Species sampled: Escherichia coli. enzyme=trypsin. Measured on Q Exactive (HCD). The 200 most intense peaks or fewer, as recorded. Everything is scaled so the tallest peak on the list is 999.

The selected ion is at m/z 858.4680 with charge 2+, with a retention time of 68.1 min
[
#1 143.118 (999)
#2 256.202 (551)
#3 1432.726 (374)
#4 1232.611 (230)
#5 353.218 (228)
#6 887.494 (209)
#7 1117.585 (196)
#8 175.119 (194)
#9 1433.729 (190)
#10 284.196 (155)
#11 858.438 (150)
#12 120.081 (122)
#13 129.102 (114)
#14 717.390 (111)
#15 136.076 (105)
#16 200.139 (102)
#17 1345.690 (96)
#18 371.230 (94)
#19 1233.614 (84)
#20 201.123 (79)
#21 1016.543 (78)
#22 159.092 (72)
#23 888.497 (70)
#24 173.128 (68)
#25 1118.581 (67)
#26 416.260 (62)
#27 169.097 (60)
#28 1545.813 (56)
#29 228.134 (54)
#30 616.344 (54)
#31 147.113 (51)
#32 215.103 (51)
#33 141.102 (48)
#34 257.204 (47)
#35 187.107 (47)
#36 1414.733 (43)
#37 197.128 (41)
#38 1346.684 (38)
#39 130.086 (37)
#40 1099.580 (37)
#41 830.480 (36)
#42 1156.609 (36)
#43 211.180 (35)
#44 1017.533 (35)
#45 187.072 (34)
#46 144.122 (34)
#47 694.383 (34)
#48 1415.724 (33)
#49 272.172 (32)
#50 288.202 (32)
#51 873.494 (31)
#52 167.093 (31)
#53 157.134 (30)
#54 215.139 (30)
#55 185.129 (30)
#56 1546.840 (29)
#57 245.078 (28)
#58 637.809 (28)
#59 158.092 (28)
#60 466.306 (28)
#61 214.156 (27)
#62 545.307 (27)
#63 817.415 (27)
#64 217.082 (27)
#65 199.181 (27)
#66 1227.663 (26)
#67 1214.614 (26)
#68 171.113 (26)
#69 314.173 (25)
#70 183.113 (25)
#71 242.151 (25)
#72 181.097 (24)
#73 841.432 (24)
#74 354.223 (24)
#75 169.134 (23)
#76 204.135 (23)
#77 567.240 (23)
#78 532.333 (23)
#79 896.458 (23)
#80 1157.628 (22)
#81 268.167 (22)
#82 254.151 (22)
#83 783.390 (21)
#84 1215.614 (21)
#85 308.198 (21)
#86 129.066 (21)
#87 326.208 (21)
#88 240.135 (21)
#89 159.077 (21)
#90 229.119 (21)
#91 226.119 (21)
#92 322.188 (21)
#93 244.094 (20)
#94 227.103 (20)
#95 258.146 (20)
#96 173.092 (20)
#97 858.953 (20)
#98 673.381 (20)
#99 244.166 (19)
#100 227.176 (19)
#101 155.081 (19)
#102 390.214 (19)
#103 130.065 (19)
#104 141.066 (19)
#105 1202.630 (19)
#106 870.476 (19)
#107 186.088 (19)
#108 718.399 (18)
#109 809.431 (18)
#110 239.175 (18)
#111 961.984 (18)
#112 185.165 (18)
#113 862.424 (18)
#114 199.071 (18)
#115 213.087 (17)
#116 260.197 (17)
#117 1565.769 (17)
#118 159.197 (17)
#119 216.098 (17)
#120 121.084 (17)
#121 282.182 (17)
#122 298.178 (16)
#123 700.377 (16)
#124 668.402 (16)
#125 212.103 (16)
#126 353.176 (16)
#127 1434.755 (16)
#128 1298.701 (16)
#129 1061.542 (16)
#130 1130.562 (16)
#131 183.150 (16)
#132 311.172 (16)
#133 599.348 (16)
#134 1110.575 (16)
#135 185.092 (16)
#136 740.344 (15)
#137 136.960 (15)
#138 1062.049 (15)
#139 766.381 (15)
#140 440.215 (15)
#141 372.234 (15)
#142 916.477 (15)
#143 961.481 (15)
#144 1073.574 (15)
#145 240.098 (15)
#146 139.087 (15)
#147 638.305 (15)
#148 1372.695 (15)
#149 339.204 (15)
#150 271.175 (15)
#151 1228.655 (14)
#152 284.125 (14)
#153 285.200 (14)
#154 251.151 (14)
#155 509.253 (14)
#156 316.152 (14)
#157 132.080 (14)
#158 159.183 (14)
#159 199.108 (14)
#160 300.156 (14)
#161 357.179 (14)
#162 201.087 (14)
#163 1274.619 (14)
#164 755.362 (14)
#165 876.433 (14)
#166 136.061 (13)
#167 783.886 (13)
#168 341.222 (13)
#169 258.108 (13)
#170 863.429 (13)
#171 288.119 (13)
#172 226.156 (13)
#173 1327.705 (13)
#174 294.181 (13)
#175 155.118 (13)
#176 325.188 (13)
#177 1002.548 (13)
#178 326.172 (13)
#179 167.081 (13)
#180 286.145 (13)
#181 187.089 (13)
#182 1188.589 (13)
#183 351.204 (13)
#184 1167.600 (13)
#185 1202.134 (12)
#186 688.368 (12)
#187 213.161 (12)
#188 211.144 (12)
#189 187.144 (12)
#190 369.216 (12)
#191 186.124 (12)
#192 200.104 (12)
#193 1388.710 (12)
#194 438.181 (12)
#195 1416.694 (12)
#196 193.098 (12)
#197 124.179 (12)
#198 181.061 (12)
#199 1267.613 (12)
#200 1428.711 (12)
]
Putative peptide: [+57.0215]-ILSIDTEGLTAEQIR
Reliability: 0.80
Also possible: n/a
Annotated peaks: y1 175.12, y2 288.20, y3 416.26, y4 545.31, y5 616.34, y6 717.39, y7 830.48, y8 887.49, y9 1016.54, y10 1117.59, y11 1232.61, y12 1345.69, y13 1432.73, y14 1545.81, b1 171.11, b2 284.20, b3 371.23, b13 1428.71, y1-NH3 158.09, y2-NH3 271.18, y8-NH3 870.48, y10-H2O 1099.58, y11-H2O 1214.61, y13-H2O 1414.73, b3-H2O 353.22, b4-H2O 466.31, a1 143.12, a2 256.20, int(TA-H2O) 155.08, int(EG-CO) 159.08, int(TA) 173.09, int(LS-CO) 173.13, int(LS-H2O) 183.11, int(EG) 187.07, int(LT-CO) 187.14, int(LT-H2O) 197.13, int(DT-H2O) 199.07, int(AE) 201.09, int(LS) 201.12, int(QI-CO) 214.16, int(LT) 215.14, int(DT) 217.08, int(ID) 229.12, int(EQ-H2O) 240.10, int(QI) 242.15, int(EQ) 258.11, int(TEG) 288.12, int(EGL) 300.16, int(SID) 316.15, a1 iso1 144.12, a2 iso1 257.20, b2 iso1 285.20, b3-H2O iso1 354.22, b3 iso1 372.23, y6 iso1 718.40, y8 iso1 888.50, y10 iso1 1118.58, y11-H2O iso1 1215.61, y11 iso1 1233.61, y12 iso1 1346.68, y13 iso1 1433.73